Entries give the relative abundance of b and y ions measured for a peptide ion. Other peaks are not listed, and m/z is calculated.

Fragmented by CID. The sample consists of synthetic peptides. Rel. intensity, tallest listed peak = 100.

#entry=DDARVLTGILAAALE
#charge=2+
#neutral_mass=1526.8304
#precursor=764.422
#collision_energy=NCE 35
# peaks
231.0612 [1] b2+
261.1445 [8] y2+
302.0983 [1] b3+
332.1816 [8] y3+
386.2034 [1] b7++
403.2187 [6] y4+
458.1994 [4] b4+
471.2562 [1] b9++
474.2558 [11] y5+
527.7982 [6] b10++
557.2678 [5] b5+
563.3168 [8] b11++
587.3399 [18] y6+
598.8353 [55] b12++
613.8770 [1] y12++
634.3539 [100] b13++
649.3956 [6] y13++
670.3519 [11] b6+
690.8959 [89] b14++
700.4240 [9] y7+
771.3995 [3] b7+
828.4210 [2] b8+
858.4931 [7] y9+
941.5051 [27] b9+
971.5771 [2] y10+
1054.5891 [18] b10+
1070.6456 [2] y11+
1125.6262 [21] b11+
1196.6633 [38] b12+
1226.7467 [1] y12+
1267.7004 [29] b13+
1380.7845 [2] b14+

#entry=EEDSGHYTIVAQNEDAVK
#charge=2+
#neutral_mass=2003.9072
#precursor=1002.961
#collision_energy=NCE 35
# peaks
317.2183 [6] y3+
432.2453 [2] y4+
487.2511 [2] y9++
516.7171 [1] b9++
518.1729 [2] b5+
543.7931 [1] y10++
561.2878 [6] y5+
655.2318 [23] b6+
675.3308 [14] y6+
744.3781 [12] y13++
772.8888 [8] y14++
787.3419 [2] b14++
803.3893 [16] y7+
818.2952 [39] b7+
844.8553 [1] b15++
873.9183 [18] y16++
874.4265 [73] y8+
919.3428 [18] b8+
929.9081 [12] b17++
973.4949 [100] y9+
1032.4269 [28] b9+
1086.5790 [34] y10+
1131.4952 [27] b10+
1187.6266 [74] y11+
1202.5323 [12] b11+
1330.5909 [12] b12+
1350.6899 [36] y12+
1444.6339 [3] b13+
1487.7489 [5] y13+
1544.7704 [3] y14+
1688.7035 [5] b15+
1759.7406 [4] b16+
1858.8090 [10] b17+

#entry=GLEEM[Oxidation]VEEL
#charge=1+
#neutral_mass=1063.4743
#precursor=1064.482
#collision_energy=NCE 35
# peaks
300.1554 [1] b3+
390.1871 [1] y3+
429.1980 [2] b4+
489.2555 [1] y4+
576.2334 [7] b5+
636.2909 [4] y5+
675.3018 [30] b6+
765.3335 [5] y6+
804.3444 [39] b7+
894.3761 [3] y7+
933.3870 [100] b8+
1007.4601 [1] y8+

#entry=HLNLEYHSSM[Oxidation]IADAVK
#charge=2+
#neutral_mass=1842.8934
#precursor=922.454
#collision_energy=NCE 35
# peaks
317.2183 [9] y3+
365.1932 [5] b3+
432.2453 [8] y4+
469.2366 [1] y9++
478.2773 [9] b4+
497.7407 [1] b8++
503.2824 [10] y5+
541.2567 [1] b9++
607.3198 [27] b5+
614.7744 [3] b10++
616.3665 [7] y6+
619.2977 [3] y11++
671.3165 [14] b11++
683.8190 [3] y12++
706.8350 [12] b12++
740.3610 [3] y13++
763.4019 [5] y7+
764.3484 [56] b13++
770.3832 [29] b6+
797.3825 [38] y14++
799.8670 [100] b14++
849.4012 [62] b15++
850.4339 [18] y8+
853.9246 [25] y15++
907.4421 [29] b7+
937.4659 [26] y9+
994.4741 [13] b8+
1074.5248 [34] y10+
1081.5061 [4] b9+
1228.5415 [5] b10+
1237.5881 [32] y11+
1341.6256 [6] b11+
1366.6307 [16] y12+
1412.6627 [8] b12+
1479.7148 [11] y13+
1527.6897 [18] b13+
1593.7577 [21] y14+
1598.7268 [4] b14+
1697.7952 [3] b15+
1706.8418 [1] y15+

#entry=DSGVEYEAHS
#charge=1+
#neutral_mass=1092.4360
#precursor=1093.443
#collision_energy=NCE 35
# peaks
314.1459 [1] y3+
359.1561 [1] b4+
443.1885 [4] y4+
488.1987 [3] b5+
606.2518 [15] y5+
651.2620 [2] b6+
735.2944 [7] y6+
780.3046 [6] b7+
834.3629 [3] y7+
851.3417 [23] b8+
891.3843 [9] y8+
978.4163 [42] y9+
988.4007 [100] b9+

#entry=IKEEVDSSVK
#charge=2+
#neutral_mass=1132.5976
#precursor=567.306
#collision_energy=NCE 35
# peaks
242.1863 [14] b2+
246.1812 [1] y2+
268.1397 [1] y5++
333.2133 [1] y3+
371.2289 [9] b3+
382.1953 [1] y7++
401.2031 [1] b7++
420.2453 [22] y4+
444.7191 [1] b8++
500.2715 [3] b4+
510.7640 [53] y9++
535.2722 [10] y5+
599.3399 [3] b5+
634.3406 [10] y6+
714.3668 [16] b6+
763.3832 [19] y7+
801.3989 [1] b7+
888.4309 [1] b8+
892.4258 [100] y8+
987.4993 [5] b9+
1020.5208 [2] y9+

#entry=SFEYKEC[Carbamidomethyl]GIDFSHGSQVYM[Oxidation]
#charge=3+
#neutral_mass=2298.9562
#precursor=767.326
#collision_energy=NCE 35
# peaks
235.1077 [2] b2+
328.1579 [1] b5++
329.1166 [84] y2+
364.1503 [3] b3+
419.1816 [3] y7++
428.1850 [14] y3+
472.6945 [2] b7++
501.2053 [1] b8++
527.2136 [4] b4+
536.2318 [1] y9++
556.2436 [6] y4+
557.7473 [5] b9++
593.7453 [5] y10++
615.2608 [4] b10++
643.2756 [2] y5+
650.2874 [3] y11++
655.3086 [3] b5+
678.7981 [4] y12++
688.7950 [4] b11++
700.2971 [5] y6+
732.3110 [7] b12++
758.8134 [28] y13++
784.3512 [1] b6+
800.8405 [3] b13++
823.3347 [2] y14++
837.3560 [2] y7+
872.8672 [17] b15++
887.3822 [4] y15++
924.3880 [4] y8+
936.8965 [100] b16++
944.3818 [2] b7+
968.9138 [8] y16++
1001.4033 [2] b8+
1033.4352 [9] y17++
1071.4564 [4] y9+
1106.9694 [1] y18++
1114.4874 [7] b9+
1186.4834 [5] y10+
1229.5143 [3] b10+
1299.5674 [1] y11+
1356.5889 [1] y12+
1463.6147 [1] b12+
1600.6737 [1] b13+

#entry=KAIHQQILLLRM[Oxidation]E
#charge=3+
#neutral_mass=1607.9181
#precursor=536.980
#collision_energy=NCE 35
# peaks
157.1153 [1] b3++
200.1394 [1] b2+
225.6448 [1] b4++
226.1021 [1] y3++
282.6441 [2] y4++
289.6741 [3] b5++
295.0958 [5] y2+
313.2234 [2] b3+
339.1862 [9] y5++
353.7034 [18] b6++
410.2454 [78] b7++
450.2823 [16] b4+
451.1969 [31] y3+
452.2702 [7] y7++
466.7874 [100] b8++
523.3295 [41] b9++
564.2810 [58] y4+
578.3409 [6] b5+
579.8715 [17] b10++
580.3288 [16] y9++
648.8583 [10] y10++
657.9221 [8] b11++
677.3651 [85] y5+
705.4003 [7] y11++
706.3995 [11] b6+
731.4398 [10] b12++
740.9189 [39] y12++
790.4492 [65] y6+
819.4835 [12] b7+
903.5332 [11] y7+
932.5676 [5] b8+
1031.5918 [1] y8+
1045.6517 [1] b9+
1159.6504 [1] y9+
1296.7092 [1] y10+

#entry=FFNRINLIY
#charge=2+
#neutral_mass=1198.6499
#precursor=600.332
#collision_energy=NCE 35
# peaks
182.0812 [4] y1+
283.1477 [1] b4++
295.1441 [16] b2+
295.1652 [16] y2+
396.7112 [1] b6++
408.2493 [3] y3+
409.1870 [2] b3+
453.2532 [36] b7++
453.2638 [36] y7++
509.7953 [100] b8++
522.2922 [3] y4+
565.2881 [4] b4+
635.3763 [1] y5+
678.3722 [9] b5+
791.4774 [2] y6+
792.4152 [8] b6+
905.4992 [56] b7+
905.5203 [56] y7+
1018.5833 [21] b8+
1052.5887 [1] y8+

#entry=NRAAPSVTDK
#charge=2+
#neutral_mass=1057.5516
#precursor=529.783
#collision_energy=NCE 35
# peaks
255.6428 [4] b5++
262.1397 [23] y2+
271.1513 [11] b2+
275.1476 [1] y5++
299.1588 [4] b6++
323.6740 [2] y6++
342.1884 [7] b3+
348.6930 [4] b7++
359.1925 [3] y7++
363.1874 [39] y3+
394.7111 [38] y8++
399.2169 [13] b8++
413.2256 [40] b4+
456.7303 [14] b9++
462.2558 [15] y4+
472.7616 [19] y9++
510.2783 [25] b5+
549.2878 [8] y5+
597.3104 [24] b6+
646.3406 [36] y6+
696.3787 [71] b7+
717.3777 [10] y7+
788.4149 [20] y8+
797.4265 [52] b8+
912.4534 [100] b9+
944.5160 [2] y9+

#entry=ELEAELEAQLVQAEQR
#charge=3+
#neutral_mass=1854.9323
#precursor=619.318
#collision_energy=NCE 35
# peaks
175.1190 [2] y1+
243.1339 [6] b2+
252.1323 [1] y4++
303.1775 [16] y2+
316.1616 [8] y5++
365.6957 [13] y6++
372.1765 [4] b3+
422.2378 [10] y7++
432.2201 [40] y3+
443.2137 [10] b4+
486.2671 [11] y8++
503.2572 [63] y4+
521.7856 [25] y9++
572.2562 [19] b5+
586.3069 [28] y10++
631.3158 [100] y5+
642.8489 [70] y11++
685.3403 [13] b6+
707.3702 [48] y12++
730.3842 [57] y6+
742.8888 [56] y13++
807.4101 [24] y14++
814.3829 [26] b7+
843.4683 [18] y7+
863.9521 [3] y15++
885.4200 [7] b8+
971.5269 [2] y8+
1013.4786 [29] b9+
1042.5640 [1] y9+
1126.5626 [28] b10+
1171.6066 [1] y10+
1225.6311 [7] b11+
1284.6907 [1] y11+
1353.6897 [1] b12+
1424.7268 [1] b13+
1553.7693 [1] b14+

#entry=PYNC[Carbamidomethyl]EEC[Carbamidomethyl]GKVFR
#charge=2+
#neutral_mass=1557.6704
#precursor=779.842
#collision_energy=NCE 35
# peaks
261.1234 [10] b2+
322.1874 [21] y2+
375.1663 [16] b3+
421.2558 [32] y3+
448.2263 [3] y7++
535.1970 [10] b4+
549.3508 [6] y4+
569.7183 [8] b9++
592.7630 [6] y9++
606.3722 [29] y5+
619.2524 [4] b10++
649.7844 [100] y10++
664.2396 [14] b5+
692.7867 [4] b11++
731.3161 [53] y11++
766.4028 [45] y6+
793.2821 [9] b6+
895.4454 [41] y7+
953.3128 [7] b7+
1010.3342 [3] b8+
1024.4880 [28] y8+
1138.4292 [23] b9+
1184.5187 [34] y9+
1237.4977 [15] b10+
1298.5616 [34] y10+
1384.5660 [14] b11+
1461.6250 [2] y11+